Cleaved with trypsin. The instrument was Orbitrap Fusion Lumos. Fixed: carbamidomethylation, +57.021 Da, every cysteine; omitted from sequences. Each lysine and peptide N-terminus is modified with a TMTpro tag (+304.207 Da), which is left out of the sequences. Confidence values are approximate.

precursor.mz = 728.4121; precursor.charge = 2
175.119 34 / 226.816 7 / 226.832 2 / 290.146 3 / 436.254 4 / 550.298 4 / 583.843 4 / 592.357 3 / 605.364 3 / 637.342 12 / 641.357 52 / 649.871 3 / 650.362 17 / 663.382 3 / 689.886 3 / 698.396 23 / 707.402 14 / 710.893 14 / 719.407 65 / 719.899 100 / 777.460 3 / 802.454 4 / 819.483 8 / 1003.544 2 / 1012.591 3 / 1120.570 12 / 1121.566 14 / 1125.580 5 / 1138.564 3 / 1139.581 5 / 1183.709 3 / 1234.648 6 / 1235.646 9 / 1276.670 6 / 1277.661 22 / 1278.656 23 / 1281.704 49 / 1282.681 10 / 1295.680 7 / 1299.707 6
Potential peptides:
* MNIRPLHDR [99%]
Mass error: -0.3 ppm; Cleavages seen: 6 of 8; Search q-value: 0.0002; Measured neutral mass: 1454.810 Da; Residues whose order the peaks leave open: P5-H7
Ions assigned: y1 at 175.119, y2 at 290.146, y5 at 637.342, b1 at 436.254, b2 at 550.298, b3 at 663.382, b4 at 819.483, b7 2+ at 583.843, b8 at 1281.704, b8 2+ at 641.357, y8-NH3 at 1003.544, b4-NH3 at 802.454, b6-NH3 at 1012.591, precursor-H2O 2+ at 719.407, precursor-NH3 2+ at 719.899